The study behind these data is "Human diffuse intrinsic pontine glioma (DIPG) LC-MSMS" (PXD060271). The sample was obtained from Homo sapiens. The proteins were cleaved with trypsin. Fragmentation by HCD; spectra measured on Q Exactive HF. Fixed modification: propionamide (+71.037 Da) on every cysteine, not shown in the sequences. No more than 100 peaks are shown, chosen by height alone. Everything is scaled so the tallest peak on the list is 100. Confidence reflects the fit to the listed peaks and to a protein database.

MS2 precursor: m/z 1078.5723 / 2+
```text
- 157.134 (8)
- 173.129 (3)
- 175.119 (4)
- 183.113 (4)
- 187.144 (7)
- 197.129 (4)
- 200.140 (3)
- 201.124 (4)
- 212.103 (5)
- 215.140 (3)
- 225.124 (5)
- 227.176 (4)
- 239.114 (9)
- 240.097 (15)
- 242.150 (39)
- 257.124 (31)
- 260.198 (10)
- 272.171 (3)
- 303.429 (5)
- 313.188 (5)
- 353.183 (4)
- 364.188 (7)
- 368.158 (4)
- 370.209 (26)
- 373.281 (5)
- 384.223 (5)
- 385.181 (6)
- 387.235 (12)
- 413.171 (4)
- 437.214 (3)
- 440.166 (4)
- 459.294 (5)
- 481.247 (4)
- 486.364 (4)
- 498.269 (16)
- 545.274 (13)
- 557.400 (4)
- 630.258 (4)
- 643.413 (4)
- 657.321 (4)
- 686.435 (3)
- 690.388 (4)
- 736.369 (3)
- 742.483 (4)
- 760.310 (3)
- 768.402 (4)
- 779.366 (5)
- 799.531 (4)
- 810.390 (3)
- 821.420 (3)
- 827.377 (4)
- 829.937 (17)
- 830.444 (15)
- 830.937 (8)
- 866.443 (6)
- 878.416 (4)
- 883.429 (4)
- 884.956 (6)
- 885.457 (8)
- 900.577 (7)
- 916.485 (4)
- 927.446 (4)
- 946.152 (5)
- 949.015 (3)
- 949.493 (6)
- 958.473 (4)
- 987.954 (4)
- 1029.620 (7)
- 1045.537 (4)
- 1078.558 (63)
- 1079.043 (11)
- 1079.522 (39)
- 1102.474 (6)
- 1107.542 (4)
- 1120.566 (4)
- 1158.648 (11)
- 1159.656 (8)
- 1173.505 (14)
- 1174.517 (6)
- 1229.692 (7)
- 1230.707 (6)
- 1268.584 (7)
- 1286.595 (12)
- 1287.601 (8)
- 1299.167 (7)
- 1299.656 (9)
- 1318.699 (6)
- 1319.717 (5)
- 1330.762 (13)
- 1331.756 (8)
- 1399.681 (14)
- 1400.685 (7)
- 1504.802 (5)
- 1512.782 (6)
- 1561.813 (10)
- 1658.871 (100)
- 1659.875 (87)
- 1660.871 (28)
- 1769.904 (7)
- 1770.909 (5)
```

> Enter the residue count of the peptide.
Peptide length = 19 residues.

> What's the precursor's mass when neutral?
Mass (neutral) 2155.130 Da, computed as (m/z − 1.00728) × 2.

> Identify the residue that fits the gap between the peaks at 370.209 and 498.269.
Measured gap 128.060 versus residue mass 128.059: a match to glutamine (Q).

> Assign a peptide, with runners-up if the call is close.
LQQQPGCTAEETLEALILK (almost certain, 99%)

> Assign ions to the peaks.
{"187.144": "int TL-CO", "197.129": "int TL-H2O", "215.140": "int TL", "225.124": "b2-NH3", "227.176": "int LI", "242.150": "b2", "257.124": "int QQ", "260.198": "y2", "353.183": "b3-NH3", "370.209": "b3", "373.281": "y3", "385.181": "int QQQ", "481.247": "b4-NH3", "486.364": "y4", "498.269": "b4", "557.400": "y5", "630.258": "int PGCTAE", "799.531": "y7", "821.420": "y15-NH3++", "829.937": "y15++", "830.444": "y15++ iso1", "884.956": "y16-H2O++", "885.457": "y16-NH3++", "900.577": "y8", "927.446": "b8", "949.493": "y17-NH3++", "1029.620": "y9", "1158.648": "y10", "1159.656": "y10 iso1", "1229.692": "y11", "1330.762": "y12", "1331.756": "y12 iso1", "1504.802": "y13", "1561.813": "y14", "1658.871": "y15", "1659.875": "y15 iso1", "1660.871": "y15 iso2", "1769.904": "y16-NH3", "1770.909": "y16-NH3 iso1"}

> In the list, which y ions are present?
y2, y3, y4, y5, y7, y8, y9, y10, y11, y12, y13, y14 and y15.

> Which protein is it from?
DNA-directed RNA polymerase III subunit RPC1 (POLR3A, O14802), residues 736 to 754.

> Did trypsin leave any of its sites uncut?
Count: 0.